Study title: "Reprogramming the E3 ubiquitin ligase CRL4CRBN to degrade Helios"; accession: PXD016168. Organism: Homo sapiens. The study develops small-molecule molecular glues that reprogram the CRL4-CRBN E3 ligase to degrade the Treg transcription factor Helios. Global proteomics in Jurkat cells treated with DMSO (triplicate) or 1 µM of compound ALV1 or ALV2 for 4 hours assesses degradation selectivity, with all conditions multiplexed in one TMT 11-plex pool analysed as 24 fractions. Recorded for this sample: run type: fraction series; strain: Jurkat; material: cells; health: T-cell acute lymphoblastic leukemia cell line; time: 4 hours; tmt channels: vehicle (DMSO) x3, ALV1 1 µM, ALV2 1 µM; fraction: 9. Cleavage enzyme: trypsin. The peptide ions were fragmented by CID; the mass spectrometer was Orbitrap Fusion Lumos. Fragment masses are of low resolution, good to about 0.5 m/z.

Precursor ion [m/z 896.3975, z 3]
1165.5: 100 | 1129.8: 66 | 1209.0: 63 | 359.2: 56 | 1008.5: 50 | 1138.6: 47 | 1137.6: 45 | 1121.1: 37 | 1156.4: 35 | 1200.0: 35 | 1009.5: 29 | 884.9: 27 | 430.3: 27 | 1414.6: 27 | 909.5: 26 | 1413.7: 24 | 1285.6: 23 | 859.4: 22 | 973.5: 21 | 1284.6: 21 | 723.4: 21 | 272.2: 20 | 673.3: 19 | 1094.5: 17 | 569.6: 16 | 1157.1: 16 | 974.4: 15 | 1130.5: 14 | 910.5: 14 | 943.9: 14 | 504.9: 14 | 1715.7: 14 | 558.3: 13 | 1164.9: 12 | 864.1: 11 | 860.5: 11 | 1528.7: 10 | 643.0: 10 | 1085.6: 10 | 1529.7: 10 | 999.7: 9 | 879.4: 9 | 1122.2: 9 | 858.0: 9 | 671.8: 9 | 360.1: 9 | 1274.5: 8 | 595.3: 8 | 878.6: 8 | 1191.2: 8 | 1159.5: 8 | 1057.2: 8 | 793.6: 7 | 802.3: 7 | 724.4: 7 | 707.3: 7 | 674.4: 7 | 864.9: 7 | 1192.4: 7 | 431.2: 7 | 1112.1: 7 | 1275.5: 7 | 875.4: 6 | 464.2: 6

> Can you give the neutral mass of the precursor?
Subtract 1.00728 from the m/z and multiply the result by 3: 2686.171 Da.

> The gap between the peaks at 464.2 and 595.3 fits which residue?
The spacing of 131.1 matches methionine (M), whose residue mass is 131.0.

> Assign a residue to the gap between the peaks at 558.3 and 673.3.
A gap of 115.0 fits aspartate (D), residue mass 115.0.

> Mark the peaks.
y2 +PR 272.2; y3 +S 359.2; y4 +A 430.3; y6 +GA 558.3; y7 +D 673.3; y8 +E 802.3; y9 +G 859.4; y10 +N 973.5; y12 +GE 1159.5; y13 +D 1274.5; b2 +[TMT6plex]-AY 464.2; b3 +M 595.3; b4 +Q 723.4; b6 +GE 909.5; b7 +V 1008.5; b7++ 504.9; b8 +E 1137.6; b9 +F 1284.6; b9++ 643.0; b10 +E 1413.7; b10++ 707.3; b11 +D 1528.7; b12++ +G 793.6; b13++ +E 858.0; b15++ +NG 943.9; b19++ 1129.8; b20++ +A 1164.9; b21++ +S 1209.0; b20-H2O++ 1156.4; y3 iso1 360.1; y4 iso1 431.2; y7 iso1 674.4; b4 iso1 724.4; y9 iso1 860.5; b6 iso1 910.5; y10 iso1 974.4; b7 iso1 1009.5; y13 iso1 1275.5; b10 iso1 1414.6; b11 iso1 1529.7

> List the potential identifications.
[TMT6plex]-AYMQGEVEFEDGENGEDGAASPR [firm, 99%]